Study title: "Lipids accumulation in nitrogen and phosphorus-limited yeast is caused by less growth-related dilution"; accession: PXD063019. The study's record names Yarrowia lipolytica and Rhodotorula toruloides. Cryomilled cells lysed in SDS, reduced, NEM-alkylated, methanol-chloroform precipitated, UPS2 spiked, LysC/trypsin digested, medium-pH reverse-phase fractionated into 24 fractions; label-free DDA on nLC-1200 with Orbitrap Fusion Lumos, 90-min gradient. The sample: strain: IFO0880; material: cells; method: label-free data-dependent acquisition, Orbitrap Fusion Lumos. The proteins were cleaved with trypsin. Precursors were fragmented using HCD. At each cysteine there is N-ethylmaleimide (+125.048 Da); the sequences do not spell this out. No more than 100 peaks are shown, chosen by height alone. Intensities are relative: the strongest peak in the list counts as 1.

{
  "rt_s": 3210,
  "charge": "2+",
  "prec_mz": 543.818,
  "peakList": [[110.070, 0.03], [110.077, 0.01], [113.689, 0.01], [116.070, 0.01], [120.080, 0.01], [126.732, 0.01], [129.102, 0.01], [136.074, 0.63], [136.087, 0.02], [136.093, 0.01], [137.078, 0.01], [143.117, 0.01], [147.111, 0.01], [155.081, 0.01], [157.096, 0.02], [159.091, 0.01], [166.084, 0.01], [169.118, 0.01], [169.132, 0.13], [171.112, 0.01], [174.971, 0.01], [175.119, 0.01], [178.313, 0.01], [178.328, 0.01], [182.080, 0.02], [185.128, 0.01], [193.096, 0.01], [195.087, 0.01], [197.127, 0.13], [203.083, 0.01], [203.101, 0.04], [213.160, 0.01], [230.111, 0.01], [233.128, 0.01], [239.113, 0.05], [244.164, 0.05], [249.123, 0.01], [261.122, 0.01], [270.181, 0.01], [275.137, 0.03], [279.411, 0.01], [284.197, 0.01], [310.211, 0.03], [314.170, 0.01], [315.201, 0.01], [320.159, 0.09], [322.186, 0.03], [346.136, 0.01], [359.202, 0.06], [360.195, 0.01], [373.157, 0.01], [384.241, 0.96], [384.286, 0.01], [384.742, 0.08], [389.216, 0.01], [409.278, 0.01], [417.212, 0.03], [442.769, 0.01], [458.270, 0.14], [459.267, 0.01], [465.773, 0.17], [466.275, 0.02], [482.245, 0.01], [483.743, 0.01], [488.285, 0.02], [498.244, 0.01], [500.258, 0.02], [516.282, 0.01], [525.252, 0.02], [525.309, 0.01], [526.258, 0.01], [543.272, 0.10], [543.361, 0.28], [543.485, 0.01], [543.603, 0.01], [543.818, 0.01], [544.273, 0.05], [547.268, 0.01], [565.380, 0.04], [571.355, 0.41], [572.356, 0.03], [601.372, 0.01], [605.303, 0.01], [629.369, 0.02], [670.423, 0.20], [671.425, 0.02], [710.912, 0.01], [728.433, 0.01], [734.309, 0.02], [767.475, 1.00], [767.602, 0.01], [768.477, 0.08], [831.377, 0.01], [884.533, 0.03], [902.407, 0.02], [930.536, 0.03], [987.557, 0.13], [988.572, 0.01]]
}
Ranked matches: {"VGYPVLVRPS": 0.99}
Modified residues: none
Explained intensity: 81%
Bonds covered: 8 of 9
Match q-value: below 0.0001
Annotation: [(203.10, "y2+"), (359.20, "y3+"), (458.27, "y4+"), (571.36, "y5+"), (670.42, "y6+"), (767.48, "y7+"), (384.24, "y7++"), (930.54, "y8+"), (465.77, "y8++"), (987.56, "y9+"), (157.10, "b2+"), (320.16, "b3+"), (417.21, "b4+"), (516.28, "b5+"), (629.37, "b6+"), (728.43, "b7+"), (884.53, "b8+"), (442.77, "b8++"), (129.10, "a2+"), (389.22, "a4+"), (488.29, "a5+"), (601.37, "a6+"), (543.82, "parent++"), (169.13, "int. PV-CO"), (197.13, "int. PV"), (213.16, "int. VL"), (233.13, "int. YP-CO"), (261.12, "int. YP"), (310.21, "int. PVL"), (409.28, "int. PVLV"), (565.38, "int. PVLVR"), (136.07, "immonium Y"), (137.08, "immonium Y 13C"), (384.74, "y7++ 13C"), (466.28, "y8++ 13C"), (572.36, "y5+ 13C"), (671.43, "y6+ 13C"), (768.48, "y7+ 13C")]